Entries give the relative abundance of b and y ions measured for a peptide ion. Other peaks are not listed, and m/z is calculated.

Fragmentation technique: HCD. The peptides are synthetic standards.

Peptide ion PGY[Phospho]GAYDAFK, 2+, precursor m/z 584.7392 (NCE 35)
147.113 -> 100.0 y1
155.081 -> 28.0 b2
294.181 -> 56.0 y2
365.218 -> 44.0 y3
398.111 -> 52.0 b3
455.133 -> 33.0 b4
480.245 -> 23.0 y4
526.170 -> 65.0 b5
643.309 -> 16.0 y5
689.233 -> 53.0 b6
714.346 -> 3.0 y6
771.367 -> 18.0 y7
804.260 -> 92.0 b7
875.297 -> 19.0 b8
1014.397 -> 11.0 y8
1022.366 -> 2.0 b9
1071.418 -> 42.0 y9

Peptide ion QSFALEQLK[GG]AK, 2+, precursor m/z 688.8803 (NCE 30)
147.113 -> 13.0 y1
216.098 -> 28.0 b2
218.150 -> 25.0 y2
363.166 -> 19.0 b3
415.740 -> 1.0 y6 2+
434.203 -> 11.0 b4
460.288 -> 42.0 y3
472.282 -> 5.0 y7 2+
507.801 -> 4.0 y8 2+
547.287 -> 3.0 b5
573.372 -> 31.0 y4
581.335 -> 6.0 y9 2+
624.851 -> 2.0 y10 2+
676.330 -> 3.0 b6
701.430 -> 44.0 y5
804.389 -> 1.0 b7
830.473 -> 100.0 y6
917.473 -> 2.0 b8
943.557 -> 66.0 y7
1014.594 -> 49.0 y8
1159.611 -> 1.0 b9
1161.663 -> 35.0 y9
1230.648 -> 2.0 b10
1248.695 -> 9.0 y10

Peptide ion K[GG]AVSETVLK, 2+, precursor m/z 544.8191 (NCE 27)
147.113 -> 21.0 y1
260.197 -> 21.0 y2
314.182 -> 33.0 b2
359.265 -> 4.0 y3
413.251 -> 38.0 b3
460.313 -> 10.0 y4
500.283 -> 4.0 b4
589.356 -> 7.0 y5
629.325 -> 6.0 b5
676.388 -> 58.0 y6
730.373 -> 7.0 b6
775.456 -> 100.0 y7
829.441 -> 22.0 b7
846.493 -> 33.0 y8
942.525 -> 19.0 b8

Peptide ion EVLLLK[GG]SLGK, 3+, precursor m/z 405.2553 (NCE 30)
147.113 -> 21.0 y1
204.134 -> 76.0 y2
229.118 -> 20.0 b2
317.218 -> 25.0 y3
323.698 -> 12.0 y5 2+
342.202 -> 11.0 b3
380.240 -> 46.0 y6 2+
404.250 -> 100.0 y4
436.782 -> 12.0 y7 2+
455.286 -> 6.0 b4
493.324 -> 4.0 y8 2+
646.388 -> 52.0 y5
759.472 -> 50.0 y6
872.556 -> 14.0 y7

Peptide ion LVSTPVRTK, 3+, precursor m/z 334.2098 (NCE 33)
147.113 -> 5.0 y1
213.160 -> 4.0 b2
248.160 -> 2.0 y2
300.695 -> 56.0 y5 2+
351.219 -> 4.0 y6 2+
404.262 -> 12.0 y3
503.330 -> 31.0 y4
600.383 -> 100.0 y5
701.430 -> 8.0 y6
788.462 -> 13.0 y7

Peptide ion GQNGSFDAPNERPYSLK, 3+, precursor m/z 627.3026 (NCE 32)
147.113 -> 34.0 y1
186.087 -> 57.0 b2
260.197 -> 7.0 y2
300.130 -> 7.0 b3
347.229 -> 9.0 y3
357.152 -> 3.0 b4
552.296 -> 62.0 y9 2+
587.814 -> 100.0 y10 2+
607.345 -> 9.0 y5
645.328 -> 64.0 y11 2+
718.862 -> 51.0 y12 2+
762.378 -> 28.0 y13 2+
790.889 -> 40.0 y14 2+
847.910 -> 48.0 y15 2+
892.489 -> 6.0 y7
1006.532 -> 3.0 y8
1103.584 -> 61.0 y9
1174.621 -> 20.0 y10
1289.648 -> 8.0 y11

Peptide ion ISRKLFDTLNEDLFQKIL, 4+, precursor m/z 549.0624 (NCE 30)
132.102 -> 30.0 y1
187.144 -> 3.0 y3 2+
201.123 -> 7.0 b2
245.186 -> 5.0 y2
324.708 -> 14.0 y5 2+
357.224 -> 3.0 b3
373.281 -> 12.0 y3
381.250 -> 2.0 y6 2+
439.910 -> 3.0 b11 3+
481.277 -> 11.0 b8 2+
485.319 -> 3.0 b4
501.340 -> 16.0 y4
537.819 -> 15.0 b9 2+
594.840 -> 20.0 b10 2+
598.404 -> 2.0 b5
648.408 -> 25.0 y5
650.355 -> 9.0 b16 3+
659.362 -> 16.0 b11 2+
716.875 -> 100.0 b12 2+
761.492 -> 5.0 y6
773.417 -> 25.0 b13 2+
846.951 -> 8.0 b14 2+
860.499 -> 7.0 b7
910.981 -> 8.0 b15 2+
975.028 -> 4.0 b16 2+
1074.631 -> 2.0 b9

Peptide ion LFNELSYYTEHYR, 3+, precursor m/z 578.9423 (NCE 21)
261.160 -> 19.0 b2
375.203 -> 3.0 b3
434.701 -> 1.0 y6 2+
504.245 -> 3.0 b4
516.233 -> 2.0 y7 2+
559.749 -> 11.0 y8 2+
604.284 -> 1.0 y4
616.291 -> 14.0 y9 2+
680.812 -> 12.0 y10 2+
705.331 -> 3.0 y5
737.833 -> 100.0 y11 2+
811.368 -> 26.0 y12 2+
868.395 -> 2.0 y6
1031.458 -> 2.0 y7
1118.490 -> 3.0 y8

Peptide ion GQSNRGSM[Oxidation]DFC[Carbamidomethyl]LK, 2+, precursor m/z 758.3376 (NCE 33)
147.113 -> 58.3 y1
186.087 -> 25.0 b2
260.197 -> 75.0 y2
420.228 -> 50.0 y3
475.193 -> 16.7 b9 2+
543.263 -> 8.3 b5
567.296 -> 91.7 y4
682.323 -> 8.3 y5
687.317 -> 16.7 b7
949.379 -> 100.0 b9
973.412 -> 16.7 y8
1096.448 -> 50.0 b10
1256.478 -> 50.0 b11
1369.562 -> 25.0 b12